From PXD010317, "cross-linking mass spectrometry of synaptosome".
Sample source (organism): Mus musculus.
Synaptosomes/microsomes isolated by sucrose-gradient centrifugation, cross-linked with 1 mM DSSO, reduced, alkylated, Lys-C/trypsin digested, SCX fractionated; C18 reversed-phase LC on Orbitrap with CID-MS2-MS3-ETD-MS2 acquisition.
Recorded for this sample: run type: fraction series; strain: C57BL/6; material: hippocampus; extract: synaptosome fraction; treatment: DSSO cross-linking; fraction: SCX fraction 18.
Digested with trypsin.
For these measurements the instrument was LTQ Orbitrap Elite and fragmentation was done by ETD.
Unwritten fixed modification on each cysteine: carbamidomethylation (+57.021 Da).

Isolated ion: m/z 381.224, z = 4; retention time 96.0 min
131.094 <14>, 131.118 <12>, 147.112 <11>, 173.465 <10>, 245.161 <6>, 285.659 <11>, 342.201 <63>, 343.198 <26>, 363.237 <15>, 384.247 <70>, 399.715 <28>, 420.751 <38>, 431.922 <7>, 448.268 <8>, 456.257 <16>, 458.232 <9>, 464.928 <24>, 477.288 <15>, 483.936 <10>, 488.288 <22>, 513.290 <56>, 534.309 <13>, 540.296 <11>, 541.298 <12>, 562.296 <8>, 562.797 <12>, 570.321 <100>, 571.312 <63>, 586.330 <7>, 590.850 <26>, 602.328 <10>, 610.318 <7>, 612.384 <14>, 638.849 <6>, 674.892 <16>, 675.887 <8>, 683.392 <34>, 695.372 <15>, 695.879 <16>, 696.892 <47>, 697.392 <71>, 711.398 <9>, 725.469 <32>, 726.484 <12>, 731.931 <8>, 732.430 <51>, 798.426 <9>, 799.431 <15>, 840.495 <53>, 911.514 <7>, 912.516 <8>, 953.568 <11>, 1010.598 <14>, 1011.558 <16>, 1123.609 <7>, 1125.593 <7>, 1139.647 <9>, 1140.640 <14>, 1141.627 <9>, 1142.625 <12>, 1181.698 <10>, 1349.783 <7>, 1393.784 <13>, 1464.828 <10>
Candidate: LDPLRLDLGERPK, 0.99
Modifications: none
Formula: C67H116N20O20
Bonds covered: 10 of 12
Protein match: Cilia- and flagella-associated protein 418 (Cfap418, Q3UJP5)
Protein positions: 19-31
Species: Mus musculus
Observed mass: 1520.867 Da
Marked peaks: y1+ 147.11 | y5+ 586.33 | z1+ 131.09 | z3+ 384.25 | z4+ 513.29 | z5+ 570.32 | z5++ 285.66 | z6+ 683.39 | z6++ 342.20 | z7+ 798.43 | z7++ 399.72 | z8+ 911.51 | z8++ 456.26 | z9++ 534.31 | z10++ 590.85 | c1+ 131.12 | c3+ 343.20 | c5+ 612.38 | c6+ 725.47 | c6++ 363.24 | c7+ 840.50 | c7++ 420.75 | c8+ 953.57 | c8++ 477.29 | c9+ 1010.60 | c10+ 1139.65 | c12++ 696.89 | c12+++ 464.93 | z7+H+ 799.43 | z8+H+ 912.52 | z10+H+ 1181.70 | z12+H+ 1393.78 | c12++ isotope 697.39